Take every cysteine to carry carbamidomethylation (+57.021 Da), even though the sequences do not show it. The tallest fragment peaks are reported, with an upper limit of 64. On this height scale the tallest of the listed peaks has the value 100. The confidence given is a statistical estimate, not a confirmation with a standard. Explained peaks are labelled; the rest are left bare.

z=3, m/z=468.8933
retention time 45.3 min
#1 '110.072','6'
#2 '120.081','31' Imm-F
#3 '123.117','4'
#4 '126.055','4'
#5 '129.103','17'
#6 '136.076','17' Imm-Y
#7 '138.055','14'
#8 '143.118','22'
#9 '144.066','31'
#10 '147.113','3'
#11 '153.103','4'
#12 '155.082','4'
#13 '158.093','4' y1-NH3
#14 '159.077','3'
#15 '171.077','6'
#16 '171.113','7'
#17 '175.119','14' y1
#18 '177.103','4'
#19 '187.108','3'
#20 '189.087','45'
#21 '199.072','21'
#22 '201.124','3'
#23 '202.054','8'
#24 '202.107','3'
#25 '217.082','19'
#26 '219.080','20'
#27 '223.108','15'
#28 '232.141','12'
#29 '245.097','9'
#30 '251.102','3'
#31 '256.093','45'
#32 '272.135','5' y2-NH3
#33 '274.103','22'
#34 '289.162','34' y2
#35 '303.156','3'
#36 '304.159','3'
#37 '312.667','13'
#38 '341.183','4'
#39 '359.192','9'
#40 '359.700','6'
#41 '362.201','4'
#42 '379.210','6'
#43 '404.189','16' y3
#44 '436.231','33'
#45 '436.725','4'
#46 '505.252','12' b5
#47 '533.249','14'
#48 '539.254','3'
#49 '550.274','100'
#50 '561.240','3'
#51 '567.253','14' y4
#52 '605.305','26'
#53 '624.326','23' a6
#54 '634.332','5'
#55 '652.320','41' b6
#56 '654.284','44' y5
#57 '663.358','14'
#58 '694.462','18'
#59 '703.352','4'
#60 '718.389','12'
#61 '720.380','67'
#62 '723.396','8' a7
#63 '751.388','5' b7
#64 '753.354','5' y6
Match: SRGFGFVSYDNR
Assignment confidence: firm, 99%
Modified residues: none | Molecular formula: C62H89N19O19 | Calculated monoisotopic mass: 1403.6582 Da | Mass error: -0.1 ppm | Intensity explained: 28% | Observed mass: 1403.658 Da

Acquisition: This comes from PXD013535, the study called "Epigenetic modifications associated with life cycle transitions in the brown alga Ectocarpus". The analysed material came from Ectocarpus siliculosus. The sample: strain: Ec32; material: histones from isolated nuclei; extract: acid-extracted histones, SDS-PAGE gel band, protease digest. The digest was prepared with trypsin. Fragment spectra were generated by HCD and measured on Q Exactive HF-X.